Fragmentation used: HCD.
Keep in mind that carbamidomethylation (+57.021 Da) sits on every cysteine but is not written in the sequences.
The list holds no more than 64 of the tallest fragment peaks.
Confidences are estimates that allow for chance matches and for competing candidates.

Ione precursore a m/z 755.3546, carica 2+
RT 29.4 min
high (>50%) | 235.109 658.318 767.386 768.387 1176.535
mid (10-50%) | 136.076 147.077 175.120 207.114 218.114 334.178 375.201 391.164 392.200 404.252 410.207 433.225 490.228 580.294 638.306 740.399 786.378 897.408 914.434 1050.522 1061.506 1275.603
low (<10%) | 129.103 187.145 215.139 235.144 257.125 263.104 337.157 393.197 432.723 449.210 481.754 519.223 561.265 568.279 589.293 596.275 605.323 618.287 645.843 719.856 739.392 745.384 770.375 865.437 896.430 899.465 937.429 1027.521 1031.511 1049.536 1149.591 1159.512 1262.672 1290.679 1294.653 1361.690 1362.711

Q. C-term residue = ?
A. Arginine, i.e. R.

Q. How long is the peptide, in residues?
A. The peptide is 13 residues long.

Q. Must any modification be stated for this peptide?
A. Yes, this peptide carries deamidation on N4.

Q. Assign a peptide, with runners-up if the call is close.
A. AYVN(deam)FQQPADAER (high)

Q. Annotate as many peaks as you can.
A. 658.318: y6+ | 235.109: b2+ | 1176.535: y10+ | 207.114: a2+ | 914.434: y8+ | 638.306: y11++ | 786.378: y7+ | 136.076: imm Y | 1061.506: y9+ | 375.201: y3+ | 1275.603: y11+ | 897.408: y8-NH3+ | 334.178: b3+ | 391.164: N(deam)FQ internal | 175.120: y1+ | 490.228: y4+ | 1159.512: y10-NH3+ | 257.125: QQ internal | 896.430: y8-H2O+ | 596.275: b5+ | 449.210: b4+ | 519.223: N(deam)FQQ internal | 568.279: a5+ | 561.265: y5+ | 263.104: N(deam)F internal

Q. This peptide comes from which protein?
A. Polyadenylate-binding protein 1 (PABPC1, P11940), residues 55 to 67 (not unique: other genes encoding it, 1).

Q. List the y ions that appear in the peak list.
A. y1, y3, y4, y5, y6, y7, y8, y9, y10 and y11.

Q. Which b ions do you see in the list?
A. b2, b3, b4 and b5.